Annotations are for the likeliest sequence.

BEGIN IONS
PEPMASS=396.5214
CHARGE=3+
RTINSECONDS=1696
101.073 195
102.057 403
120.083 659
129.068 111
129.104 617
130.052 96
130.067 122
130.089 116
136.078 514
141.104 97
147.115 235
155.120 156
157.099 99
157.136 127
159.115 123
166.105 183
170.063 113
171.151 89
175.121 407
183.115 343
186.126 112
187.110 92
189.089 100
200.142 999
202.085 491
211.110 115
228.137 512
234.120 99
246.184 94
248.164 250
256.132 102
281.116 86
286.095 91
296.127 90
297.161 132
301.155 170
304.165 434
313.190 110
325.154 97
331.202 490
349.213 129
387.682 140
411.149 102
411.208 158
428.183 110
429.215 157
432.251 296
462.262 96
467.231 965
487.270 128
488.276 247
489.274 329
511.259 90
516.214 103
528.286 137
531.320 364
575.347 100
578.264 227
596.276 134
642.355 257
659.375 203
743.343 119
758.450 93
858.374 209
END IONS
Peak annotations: 175.121 (y1 +R), 304.165 (y2 +E), 467.231 (y3 +Y), 234.120 (y3^2), 596.276 (y4 +E), 743.343 (y5 +F), 858.374 (y6 +D), 202.085 (b2 +NS), 578.264 (y4-H2O), 428.183 (b4-NH3), 102.057 (E immonium), 120.083 (F immonium), 136.078 (Y immonium)
First choice: NSKDFEYER 99%
Modifications: none
Formula: C51H74N14O19
Precursor error: +14.2 ppm
Measured neutral mass: 1186.542 Da
Order not shown by the fragments: N1-S2

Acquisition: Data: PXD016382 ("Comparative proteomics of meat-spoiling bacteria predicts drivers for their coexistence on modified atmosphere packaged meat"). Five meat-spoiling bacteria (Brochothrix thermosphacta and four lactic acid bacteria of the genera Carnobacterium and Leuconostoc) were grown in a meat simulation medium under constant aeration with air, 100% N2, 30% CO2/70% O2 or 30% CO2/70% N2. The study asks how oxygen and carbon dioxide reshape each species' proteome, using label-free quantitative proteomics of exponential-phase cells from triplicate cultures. Conditions of this sample: material: bacterial cells; medium: meat simulation medium; time: exponential growth phase. Digest: trypsin. Run on Q Exactive HF-X, fragmented with HCD.